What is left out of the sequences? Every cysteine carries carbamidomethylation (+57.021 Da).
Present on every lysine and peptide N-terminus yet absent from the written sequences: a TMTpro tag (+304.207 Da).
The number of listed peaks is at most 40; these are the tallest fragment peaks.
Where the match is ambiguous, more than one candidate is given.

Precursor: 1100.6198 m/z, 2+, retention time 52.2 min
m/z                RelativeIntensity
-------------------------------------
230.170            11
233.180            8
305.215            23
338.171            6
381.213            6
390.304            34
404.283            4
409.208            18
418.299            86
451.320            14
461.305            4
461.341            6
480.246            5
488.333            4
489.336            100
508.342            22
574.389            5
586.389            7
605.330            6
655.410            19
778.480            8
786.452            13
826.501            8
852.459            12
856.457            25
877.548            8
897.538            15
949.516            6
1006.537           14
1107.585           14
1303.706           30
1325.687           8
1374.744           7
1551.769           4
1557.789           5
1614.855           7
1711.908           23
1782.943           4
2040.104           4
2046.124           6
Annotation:
451.320  y1 +K
508.342  y2 +G
655.410  y3 +F
786.452  y4 +M
949.516  y5 +Y
1006.537  y6 +G
1107.585  y7 +T
1614.855  y12
1711.908  y13 +P
856.457  y13²⁺
1782.943  y14 +A
418.299  b1 +I
489.336  b2 +A
586.389  b3 +P
390.304  a1
461.341  a2
605.330  int. PPEAPI
305.215  whole tag
First choice: IAPPEAPITGYMFGK
Confidence in the match: 99%
Mods: only the fixed ones
Error: -0.4 ppm
Explained intensity: 69%
Bonds covered: 10 of 14
Source protein: Poly [ADP-ribose] polymerase 2 (PARP2, Q9UGN5)
Residues: 445-459
Taxon: Homo sapiens

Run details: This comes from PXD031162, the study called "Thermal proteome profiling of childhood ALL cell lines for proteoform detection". Species of origin: Homo sapiens. Digestion: trypsin. Mass spectrometer: Q Exactive HF. Fragmentation method: HCD.